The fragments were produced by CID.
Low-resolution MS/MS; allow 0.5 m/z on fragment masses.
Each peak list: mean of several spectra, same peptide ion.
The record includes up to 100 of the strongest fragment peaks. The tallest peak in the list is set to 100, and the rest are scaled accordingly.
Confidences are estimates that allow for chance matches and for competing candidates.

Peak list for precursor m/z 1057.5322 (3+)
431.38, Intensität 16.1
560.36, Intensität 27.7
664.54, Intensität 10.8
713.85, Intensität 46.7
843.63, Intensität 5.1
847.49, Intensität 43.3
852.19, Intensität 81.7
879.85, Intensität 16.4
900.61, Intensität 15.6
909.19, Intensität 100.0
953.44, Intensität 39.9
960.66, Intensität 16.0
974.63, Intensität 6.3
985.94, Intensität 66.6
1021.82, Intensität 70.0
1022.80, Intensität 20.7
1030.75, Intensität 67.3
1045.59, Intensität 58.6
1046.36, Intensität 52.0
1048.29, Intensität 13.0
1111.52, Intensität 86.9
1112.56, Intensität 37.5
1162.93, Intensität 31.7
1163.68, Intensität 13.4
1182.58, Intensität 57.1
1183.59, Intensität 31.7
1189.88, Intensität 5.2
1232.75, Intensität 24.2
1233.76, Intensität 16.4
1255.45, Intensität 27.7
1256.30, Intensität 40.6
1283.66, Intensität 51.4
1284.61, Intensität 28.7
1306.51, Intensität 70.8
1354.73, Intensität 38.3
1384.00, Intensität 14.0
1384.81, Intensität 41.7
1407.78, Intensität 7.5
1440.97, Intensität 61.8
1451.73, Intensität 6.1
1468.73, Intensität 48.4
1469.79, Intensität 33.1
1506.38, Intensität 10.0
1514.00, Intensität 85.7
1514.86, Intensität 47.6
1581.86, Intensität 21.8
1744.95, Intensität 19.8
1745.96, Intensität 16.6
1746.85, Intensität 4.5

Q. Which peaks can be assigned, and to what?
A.
y4	664.54
y6 +C(+57.02)E	953.44
y8 +GT	1111.52
y9 +A	1182.58
y10 +T	1283.66
y11 +A	1354.73
y12 +N	1468.73
y13 +L	1581.86
y14 +Y	1744.95
y18^2	1162.93
y20^2 +GE	1255.45
y21^2 +T	1306.51
b3 +(+144.10)-SQA	431.38
b4 +E	560.36
b7 +TGE	847.49
b9 +IK(+144.10)	1232.75
b11^2 +GH	713.85
b13^2 +YL	852.19
b14^2 +N	909.19
b17^2 +ATA	1030.75
b20^2 +GTC(+57.02)	1189.88
b22^3 +EE	879.85
b23^2 +M	1384.00
b24^2 +I	1440.97
y12-17	1451.73
y24-18^3	974.63
y8 iso1	1112.56
y9 iso1	1183.59
b9 iso1	1233.76
y10 iso1	1284.61
y12 iso1	1469.79
y14 iso1	1745.96

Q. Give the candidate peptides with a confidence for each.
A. (+144.10)-SQAETGEIK(+144.10)GHYLNATAGTC(+57.02)EEMIK(+144.10)
Confidence: 99%
Other possibilities: none in contention